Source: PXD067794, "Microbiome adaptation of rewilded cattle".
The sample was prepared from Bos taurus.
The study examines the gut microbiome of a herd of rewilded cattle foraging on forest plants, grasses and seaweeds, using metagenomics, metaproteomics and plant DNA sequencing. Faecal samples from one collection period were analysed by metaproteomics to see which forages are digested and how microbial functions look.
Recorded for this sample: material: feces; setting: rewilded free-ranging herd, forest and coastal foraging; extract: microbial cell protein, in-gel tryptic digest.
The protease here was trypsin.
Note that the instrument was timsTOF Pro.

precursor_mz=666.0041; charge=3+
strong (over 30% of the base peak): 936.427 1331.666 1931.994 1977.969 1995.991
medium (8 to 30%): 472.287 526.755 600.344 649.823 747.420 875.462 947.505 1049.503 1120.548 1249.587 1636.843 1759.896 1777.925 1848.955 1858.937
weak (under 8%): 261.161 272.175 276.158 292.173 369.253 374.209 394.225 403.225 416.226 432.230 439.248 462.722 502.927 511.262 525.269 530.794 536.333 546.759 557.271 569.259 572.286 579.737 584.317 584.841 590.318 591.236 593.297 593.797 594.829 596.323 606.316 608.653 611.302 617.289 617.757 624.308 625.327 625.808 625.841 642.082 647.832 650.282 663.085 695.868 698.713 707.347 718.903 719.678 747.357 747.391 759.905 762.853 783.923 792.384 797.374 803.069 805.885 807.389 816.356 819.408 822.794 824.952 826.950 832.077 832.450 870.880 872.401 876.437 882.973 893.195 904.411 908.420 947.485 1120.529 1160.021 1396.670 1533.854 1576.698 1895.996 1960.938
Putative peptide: M[+15.9949]ADEGRLFLAEFQSIPR [secure]
PTMs: oxidation on M1
Molecular formula: C88H138N24O27S
Calculated mass: 1994.9884 Da
Precursor error: +1.0 ppm
Cleavages seen: 10 of 16
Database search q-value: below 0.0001
Source protein: Receptor-type tyrosine-protein phosphatase C (PTPRC, A0AAA9S9Q3)
Residues: 675-691
Neutral mass: 1994.990 Da
Residues the ladder does not order: D3-E4, G5-F8, S14-I15, P16-R17
Annotated peaks: {"1995.991": "parent", "936.427": "b8", "1049.503": "b9", "1777.925": "y15", "600.344": "y5", "1249.587": "b11", "747.420": "y6", "1120.548": "b10", "1848.955": "y16", "472.287": "y4", "1759.896": "y15-H2O", "1533.854": "y13", "1396.670": "b12", "947.485": "y8", "797.374": "b14-H2O^2+", "272.175": "y2", "762.853": "b13^2+", "530.794": "y9^2+", "374.209": "y6^2+"}